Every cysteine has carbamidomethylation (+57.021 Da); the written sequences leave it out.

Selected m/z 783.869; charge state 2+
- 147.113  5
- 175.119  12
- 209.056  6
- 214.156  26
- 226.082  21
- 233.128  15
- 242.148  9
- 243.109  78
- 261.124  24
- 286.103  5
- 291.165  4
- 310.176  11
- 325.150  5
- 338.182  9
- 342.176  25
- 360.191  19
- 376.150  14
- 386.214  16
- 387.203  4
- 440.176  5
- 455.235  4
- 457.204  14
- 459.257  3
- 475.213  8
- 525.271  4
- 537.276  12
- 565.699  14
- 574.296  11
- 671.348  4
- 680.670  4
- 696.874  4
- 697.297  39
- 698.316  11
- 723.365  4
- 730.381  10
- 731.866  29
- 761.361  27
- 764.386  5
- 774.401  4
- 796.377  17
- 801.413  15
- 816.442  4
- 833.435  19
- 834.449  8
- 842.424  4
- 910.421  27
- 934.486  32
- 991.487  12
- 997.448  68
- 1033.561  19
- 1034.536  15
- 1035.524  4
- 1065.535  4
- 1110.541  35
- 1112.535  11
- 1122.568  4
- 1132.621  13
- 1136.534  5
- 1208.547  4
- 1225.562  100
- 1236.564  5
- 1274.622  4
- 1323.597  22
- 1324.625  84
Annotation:
y1 +R 175.119
y2 +Y 338.182
y4 +AQ 537.276
y6 +VC 796.377
y7 +N 910.421
y8 +S 997.448
y9 +L 1110.541
y10 +D 1225.562
y11 +V 1324.625
b2 +NQ 243.109
b3 +V 342.176
b4 +D 457.204
y10-NH3 1208.547
b2-NH3 226.082
b3-NH3 325.150
b4-NH3 440.176
Sequences that fit:
* NQVDLSNVCAQYR - 99%
Modifications: only the fixed ones
Formula: C64H103N21O23S
Monoisotopic mass: 1565.7256 Da
Source protein: Nuclear pore complex protein Nup155 (NUP155, O75694)

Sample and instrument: Derived from Homo sapiens. The sample: strain: NB4; material: cells; medium: RPMI-1640; method: label-free nanoLC-MS/MS, Q Exactive, Top10 HCD. Acquired with HCD fragmentation.